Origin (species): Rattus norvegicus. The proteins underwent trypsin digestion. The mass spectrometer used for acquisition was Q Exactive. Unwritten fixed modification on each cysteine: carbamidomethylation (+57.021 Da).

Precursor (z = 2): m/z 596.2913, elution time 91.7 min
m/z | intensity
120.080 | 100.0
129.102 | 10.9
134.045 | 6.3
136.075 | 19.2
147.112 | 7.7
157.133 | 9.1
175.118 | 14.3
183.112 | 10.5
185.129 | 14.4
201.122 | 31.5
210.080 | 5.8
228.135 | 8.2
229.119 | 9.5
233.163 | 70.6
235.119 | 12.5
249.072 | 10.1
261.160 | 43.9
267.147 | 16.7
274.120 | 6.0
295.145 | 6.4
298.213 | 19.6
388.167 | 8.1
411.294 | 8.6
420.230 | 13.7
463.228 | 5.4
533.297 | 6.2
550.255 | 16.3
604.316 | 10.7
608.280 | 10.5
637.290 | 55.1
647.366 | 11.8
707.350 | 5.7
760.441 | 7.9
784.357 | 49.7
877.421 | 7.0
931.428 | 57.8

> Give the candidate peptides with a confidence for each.
FLFFSSSSNR
Conf.: very high, 99%

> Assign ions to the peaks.
ion	m/z
y1	175.118
y4	463.228
y5	550.255
y6	637.290
y7	784.357
y8	931.428
b2	261.160
a2	233.163
FF-CO internal	267.147
FF internal	295.145
F immonium	120.080